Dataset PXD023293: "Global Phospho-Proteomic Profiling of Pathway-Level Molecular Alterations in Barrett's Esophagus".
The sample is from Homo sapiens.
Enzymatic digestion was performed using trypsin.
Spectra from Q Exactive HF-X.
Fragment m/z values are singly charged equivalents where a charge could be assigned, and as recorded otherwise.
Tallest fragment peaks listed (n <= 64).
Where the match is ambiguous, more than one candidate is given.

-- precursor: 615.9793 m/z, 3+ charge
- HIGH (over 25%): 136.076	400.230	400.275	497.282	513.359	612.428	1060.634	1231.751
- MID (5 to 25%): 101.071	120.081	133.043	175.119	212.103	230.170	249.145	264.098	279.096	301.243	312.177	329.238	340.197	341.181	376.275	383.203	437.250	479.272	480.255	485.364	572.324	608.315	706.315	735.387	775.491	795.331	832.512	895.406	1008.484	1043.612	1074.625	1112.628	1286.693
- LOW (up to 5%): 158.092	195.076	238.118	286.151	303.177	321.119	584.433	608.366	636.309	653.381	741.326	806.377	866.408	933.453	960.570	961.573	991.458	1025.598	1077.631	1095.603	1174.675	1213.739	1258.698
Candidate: (+229.16)-C(+57.02)TSC(+57.02)GVVAENYK(+229.16), 0.50; else (+229.16)-MPNGLDGM(+15.99)SLSPPGAR as its M+1 isotope, 0.05
The fragments do not clearly separate these candidates.
Fragment matches (top candidate):
* 133.043 = immonium C(cam)
* 136.076 = immonium Y
* 230.170 = cleaved tag
* 376.275 = y1
* 383.203 = y4-NH3²⁺
* 653.381 = y3
* 795.331 = b5